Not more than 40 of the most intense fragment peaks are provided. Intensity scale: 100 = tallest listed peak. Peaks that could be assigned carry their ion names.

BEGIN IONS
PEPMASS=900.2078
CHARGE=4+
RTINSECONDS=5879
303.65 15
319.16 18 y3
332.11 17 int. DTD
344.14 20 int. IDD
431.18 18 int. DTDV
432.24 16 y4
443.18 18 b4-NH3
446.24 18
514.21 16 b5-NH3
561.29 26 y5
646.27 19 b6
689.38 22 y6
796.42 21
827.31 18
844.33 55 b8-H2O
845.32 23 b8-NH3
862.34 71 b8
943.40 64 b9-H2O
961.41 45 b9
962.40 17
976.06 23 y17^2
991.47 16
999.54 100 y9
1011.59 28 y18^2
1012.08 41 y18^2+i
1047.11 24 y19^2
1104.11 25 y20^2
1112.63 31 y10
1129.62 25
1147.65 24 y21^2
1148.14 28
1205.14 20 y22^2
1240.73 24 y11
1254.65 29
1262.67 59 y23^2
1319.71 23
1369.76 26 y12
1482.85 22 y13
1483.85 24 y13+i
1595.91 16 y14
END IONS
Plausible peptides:
- QTTEADTDVIDDSNAANLQILEKLPNVKEIDGK [very strong]
Error: -1.0 ppm; Intensity explained: 82%; Cleavages seen: 20 of 32; Organism: Streptococcus mutans; Observed mass: 3596.802 Da; Residues the ladder does not order: Q1-D6, T7-D8, N17-Q19, P25-V27, D31-K33

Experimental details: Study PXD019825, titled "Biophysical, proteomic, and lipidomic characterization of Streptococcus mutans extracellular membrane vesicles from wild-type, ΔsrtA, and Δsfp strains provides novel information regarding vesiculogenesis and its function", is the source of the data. The analysed material came from Streptococcus mutans serotype C. Sample details: material: cytoplasmic membrane; medium: Terleckyj defined medium; genotype: sfp deletion. The digesting enzyme was trypsin. Note that the instrument was Q Exactive HF.